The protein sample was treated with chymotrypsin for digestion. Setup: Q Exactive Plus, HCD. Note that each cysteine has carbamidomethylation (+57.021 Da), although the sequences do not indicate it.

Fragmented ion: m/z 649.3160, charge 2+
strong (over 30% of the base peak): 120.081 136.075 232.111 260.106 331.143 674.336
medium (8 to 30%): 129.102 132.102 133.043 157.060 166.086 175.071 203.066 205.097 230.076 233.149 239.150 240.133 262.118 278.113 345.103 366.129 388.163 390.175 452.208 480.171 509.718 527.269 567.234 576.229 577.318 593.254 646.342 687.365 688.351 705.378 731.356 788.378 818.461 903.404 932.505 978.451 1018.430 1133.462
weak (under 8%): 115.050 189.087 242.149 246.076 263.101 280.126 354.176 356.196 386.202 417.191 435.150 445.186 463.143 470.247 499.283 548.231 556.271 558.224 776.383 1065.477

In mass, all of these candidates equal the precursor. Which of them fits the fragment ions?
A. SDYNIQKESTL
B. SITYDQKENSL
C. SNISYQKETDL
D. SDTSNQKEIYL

Candidate A. How many b and y ions match? 12 for A, 1 for B, 1 for C and 2 for D.

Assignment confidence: secure
Marked peaks:
- 132.102: y1+
- 136.075: immonium Y
- 175.071: a2+
- 203.066: b2+
- 233.149: y2+
- 366.129: b3+
- 386.202: internal QKE
- 463.143: b4-NH3+
- 480.171: b4+
- 499.283: internal IQKE
- 576.229: b5-NH3+
- 577.318: y5+
- 593.254: b5+
- 687.365: y6-H2O+
- 688.351: y6-NH3+
- 705.378: y6+
- 818.461: y7+
- 932.505: y8+
- 978.451: b8+
- 1065.477: b9+